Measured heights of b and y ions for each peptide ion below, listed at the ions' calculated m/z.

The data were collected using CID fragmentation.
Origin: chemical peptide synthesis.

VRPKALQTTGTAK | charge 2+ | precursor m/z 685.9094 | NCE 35
218.150 5 y2
256.177 29 b2
319.198 2 y3
376.219 9 y4
397.256 1 b7^2+
410.232 2 y8^2+
447.780 4 b8^2+
477.267 14 y5
481.325 15 b4
526.814 3 b10^2+
552.362 10 b5
558.325 7 y11^2+
577.338 10 b11^2+
578.314 12 y6
612.857 11 b12^2+
636.375 15 y12^2+
665.446 20 b6
706.373 7 y7
793.504 15 b7
819.457 4 y8
890.494 11 y9
894.552 14 b8
995.600 6 b9
1052.621 14 b10
1115.642 100 y11
1153.669 8 b11
1224.706 29 b12

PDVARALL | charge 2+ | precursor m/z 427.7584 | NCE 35
132.102 7 y1
213.087 63 b2
245.186 4 y2
270.150 6 b5^2+
305.669 14 b6^2+
312.155 23 b3
362.211 100 b7^2+
383.193 4 b4
472.324 14 y4
539.294 7 b5
543.361 65 y5
610.331 14 b6
642.430 93 y6
723.415 35 b7
757.457 44 y7

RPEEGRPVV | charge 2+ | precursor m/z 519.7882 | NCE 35
254.161 10 b2
314.207 4 y3
363.188 19 b6^2+
383.204 7 b3
411.714 2 b7^2+
441.738 8 y8^2+
461.249 26 b8^2+
470.309 100 y4
527.330 12 y5
569.268 3 b5
656.373 11 y6
725.369 4 b6
785.415 7 y7
882.468 18 y8

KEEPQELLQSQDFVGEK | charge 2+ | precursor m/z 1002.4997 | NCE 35
333.177 27 y3
387.187 19 b3
432.245 15 y4
484.240 5 b4
548.288 1 b9^2+
575.791 2 y10^2+
579.314 77 y5
612.299 10 b5
694.341 25 y6
696.854 2 y12^2+
713.346 4 b12^2+
741.341 29 b6
760.883 1 y13^2+
786.881 3 b13^2+
809.410 47 y14^2+
822.399 18 y7
836.415 15 b14^2+
854.425 47 b7
864.926 6 b15^2+
873.931 8 y15^2+
909.431 100 y8
929.447 19 b16^2+
938.452 11 y16^2+
967.509 67 b8
1037.490 54 y9
1095.568 47 b9
1150.574 92 y10
1182.600 13 b10
1263.658 57 y11
1310.659 15 b11
1392.701 24 y12
1425.686 63 b12
1520.759 5 y13
1572.754 17 b13
1617.812 91 y14
1671.822 41 b14
1728.844 9 b15
1746.854 10 y15
1857.886 10 b16
1875.897 6 y16

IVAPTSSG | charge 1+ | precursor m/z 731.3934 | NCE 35
250.103 2 y3
351.151 2 y4
448.204 100 y5
482.297 3 b5
519.241 43 y6
569.329 12 b6
656.361 13 b7

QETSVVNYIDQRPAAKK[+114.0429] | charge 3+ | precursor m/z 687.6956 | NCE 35
258.108 4 b2
261.156 9 y1
314.692 2 y5^2+
359.156 1 b3
389.251 3 y2
392.743 12 y6^2+
446.188 5 b4
456.772 100 y7^2+
460.288 2 y3
514.286 24 y8^2+
531.325 1 y4
545.257 3 b5
570.828 25 y9^2+
628.378 21 y5
644.325 13 b6
652.359 26 y10^2+
709.381 72 y11^2+
717.355 1 b12^2+
758.915 94 y12^2+
765.881 2 b13^2+
784.479 2 y6
801.400 1 b14^2+
808.449 27 y13^2+
851.965 15 y14^2+
900.966 2 b16^2+
902.489 64 y15^2+
912.537 6 y7
967.010 2 y16^2+
1027.564 2 y8
1149.542 2 b10

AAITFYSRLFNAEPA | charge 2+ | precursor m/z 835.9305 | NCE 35
316.150 5 y3
387.187 2 y4
501.230 5 y5
585.819 1 b10^2+
642.840 9 b11^2+
648.299 6 y6
657.828 1 y11^2+
667.345 2 b6
678.359 18 b12^2+
742.880 46 b13^2+
754.377 2 b7
761.383 2 y7
764.893 3 y13^2+
791.407 11 b14^2+
800.412 2 y14^2+
910.478 6 b8
1004.516 2 y9
1023.562 15 b9
1167.579 2 y10
1170.631 30 b10
1284.674 10 b11
1355.711 23 b12
1484.753 100 b13

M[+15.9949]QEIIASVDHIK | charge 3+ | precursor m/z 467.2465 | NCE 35
147.113 4 y1
199.132 8 y3^2+
256.645 2 y4^2+
260.197 11 y2
276.101 17 b2
306.179 12 y5^2+
349.695 68 y6^2+
385.214 86 y7^2+
397.256 11 y3
405.144 14 b3
441.756 18 y8^2+
498.298 80 y9^2+
512.283 66 y4
518.228 90 b4
562.819 83 y10^2+
570.771 27 b10^2+
611.351 44 y5
627.313 26 b11^2+
631.312 72 b5
698.383 100 y6
702.349 23 b6
769.420 66 y7
789.381 8 b7
882.504 4 y8
1003.477 1 b9